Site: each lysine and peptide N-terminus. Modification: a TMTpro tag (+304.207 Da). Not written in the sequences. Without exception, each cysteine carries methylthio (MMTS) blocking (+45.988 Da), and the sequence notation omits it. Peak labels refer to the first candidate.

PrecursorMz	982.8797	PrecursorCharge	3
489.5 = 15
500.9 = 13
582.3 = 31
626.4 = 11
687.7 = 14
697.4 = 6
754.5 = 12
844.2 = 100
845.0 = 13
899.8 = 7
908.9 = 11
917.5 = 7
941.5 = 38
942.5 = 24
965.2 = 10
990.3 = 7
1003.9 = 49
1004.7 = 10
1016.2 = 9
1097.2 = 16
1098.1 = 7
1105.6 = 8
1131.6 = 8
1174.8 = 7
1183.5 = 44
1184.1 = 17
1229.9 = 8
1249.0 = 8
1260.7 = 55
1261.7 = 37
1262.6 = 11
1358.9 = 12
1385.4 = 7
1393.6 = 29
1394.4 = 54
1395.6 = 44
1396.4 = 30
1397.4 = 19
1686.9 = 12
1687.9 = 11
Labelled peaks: b2 = 489.5; b6-18^2 = 500.9; y2 = 582.3; b3 = 626.4; y6^2 = 687.7; y3 = 697.4; b4 = 754.5; y9^2 = 844.2; y10^2 = 908.9; b5 = 917.5; y5 = 941.5; y5 13C = 942.5; y11^2 = 965.2; b12^2 = 1003.9; y13^2 = 1097.2; b7 = 1131.6; b15^2 = 1183.5; y15^2 = 1229.9; b16^2 = 1249.0; b8 = 1260.7; b8 13C = 1261.7; y9 = 1686.9; y9 13C = 1687.9
Assignment: ALHQYTLEPSEKPFDMK, probability 0.99
Chemical formula: C116[13C]21H215N25[15N]6O37S; Calculated monoisotopic mass: 2945.6143 Da; Cleavages seen: 12 of 16; Protein match: Coatomer subunit gamma-2 (COPG2, Q9UBF2); Precursor neutral mass: 2945.617 Da

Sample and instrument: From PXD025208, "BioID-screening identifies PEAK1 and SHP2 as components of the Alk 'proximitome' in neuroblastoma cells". Derived from Homo sapiens. The proteins were cleaved with trypsin. Acquired on Orbitrap Fusion Lumos with CID. Fragment m/z values are accurate only to about 0.5.